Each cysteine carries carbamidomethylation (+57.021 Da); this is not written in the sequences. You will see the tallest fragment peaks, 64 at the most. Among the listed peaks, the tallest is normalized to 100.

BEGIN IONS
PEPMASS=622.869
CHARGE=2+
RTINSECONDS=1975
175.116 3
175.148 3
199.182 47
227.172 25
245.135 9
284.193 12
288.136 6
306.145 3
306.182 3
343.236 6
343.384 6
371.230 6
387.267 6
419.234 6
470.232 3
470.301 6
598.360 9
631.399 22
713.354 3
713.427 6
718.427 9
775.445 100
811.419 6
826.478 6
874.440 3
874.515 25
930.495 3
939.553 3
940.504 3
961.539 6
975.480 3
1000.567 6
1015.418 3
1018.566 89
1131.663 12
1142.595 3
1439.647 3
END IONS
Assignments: 175.12 is y1 | 199.18 is a2 | 227.17 is b2 | 284.19 is b3 | 343.24 is a4 | 371.23 is b4 | 387.27 is y3 | 470.30 is b5 | 631.40 is y5 | 718.43 is y6 | 775.45 is y7 | 874.52 is y8 | 961.54 is y9 | 1000.57 is y10-H2O | 1018.57 is y10 | 1131.66 is y11
Rank 1: LLGSVGSPFVIR
Posterior probability: 99%
Alternative assignments: none
Modified residues: none; Chemical formula: C58H97N15O15; Explained intensity: 80%; Cleavages seen: 9 of 11; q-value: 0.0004; Measured neutral mass: 1243.723 Da; Order taken from the database: P8-F9, V10-I11

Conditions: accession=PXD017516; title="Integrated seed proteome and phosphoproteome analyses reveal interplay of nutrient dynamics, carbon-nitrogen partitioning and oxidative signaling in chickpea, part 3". Biological source: Cicer arietinum. The proteins underwent trypsin digestion. The spectra were recorded on TripleTOF 6600.